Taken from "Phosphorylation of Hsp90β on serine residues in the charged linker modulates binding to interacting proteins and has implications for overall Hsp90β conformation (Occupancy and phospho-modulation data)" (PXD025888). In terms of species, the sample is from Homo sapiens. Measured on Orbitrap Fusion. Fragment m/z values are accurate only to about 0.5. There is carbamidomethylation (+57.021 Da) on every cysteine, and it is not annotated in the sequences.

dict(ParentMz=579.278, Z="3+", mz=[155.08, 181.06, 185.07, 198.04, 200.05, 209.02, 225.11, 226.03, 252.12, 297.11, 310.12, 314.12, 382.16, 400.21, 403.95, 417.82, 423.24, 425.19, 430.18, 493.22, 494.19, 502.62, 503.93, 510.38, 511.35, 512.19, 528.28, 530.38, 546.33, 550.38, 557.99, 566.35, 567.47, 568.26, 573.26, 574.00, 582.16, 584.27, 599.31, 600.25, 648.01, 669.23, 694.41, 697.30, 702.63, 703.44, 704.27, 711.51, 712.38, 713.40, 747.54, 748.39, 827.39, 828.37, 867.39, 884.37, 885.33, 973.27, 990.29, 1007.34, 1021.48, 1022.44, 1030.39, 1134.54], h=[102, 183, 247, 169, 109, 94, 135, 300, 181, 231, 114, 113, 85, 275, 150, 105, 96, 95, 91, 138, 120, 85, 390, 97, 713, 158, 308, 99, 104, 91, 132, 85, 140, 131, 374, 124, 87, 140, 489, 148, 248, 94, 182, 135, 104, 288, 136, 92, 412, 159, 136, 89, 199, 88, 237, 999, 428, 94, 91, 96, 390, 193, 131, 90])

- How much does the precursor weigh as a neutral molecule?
  1734.812 Da = 3 × (m/z − 1.00728).

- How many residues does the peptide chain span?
  It contains 15 residues.

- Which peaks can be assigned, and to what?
  185.07 = y1 | 400.21 = y3 | 528.28 = y4 | 599.31 = y5 | 712.38 = y6 | 827.39 = y7 | 884.37 = y8 | 1021.48 = y9 | 511.35 = y9++ | 1134.54 = y10 | 648.01 = y11++ | 747.54 = y13++ | 314.12 = b3 | 382.16 = y3-H2O | 694.41 = y6-H2O | 867.39 = y8-NH3 | 225.11 = b2-H2O | 226.03 = b2-NH3 | 297.11 = b3-NH3 | 425.19 = b4-NH3 | 697.30 = b6-H2O | 417.82 = b7-H2O++ | 503.93 = b9-H2O++ | 573.26 = p-H2O+++ | 600.25 = y5 iso1 | 713.40 = y6 iso1 | 828.37 = y7 iso1 | 885.33 = y8 iso1 | 1022.44 = y9 iso1

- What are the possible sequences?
  #1 QNAQCLHGDIAQSQR[Label:13C(6)15N(4)] - 99%

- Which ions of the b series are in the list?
  b3.

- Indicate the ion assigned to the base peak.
  m/z 884.37 is labelled y8, which refers to the last 8 residues (GDIAQSQR), charge 1+.

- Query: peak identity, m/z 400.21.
  m/z 400.21 corresponds to y3, i.e. the last 3 residues (SQR), charge 1+.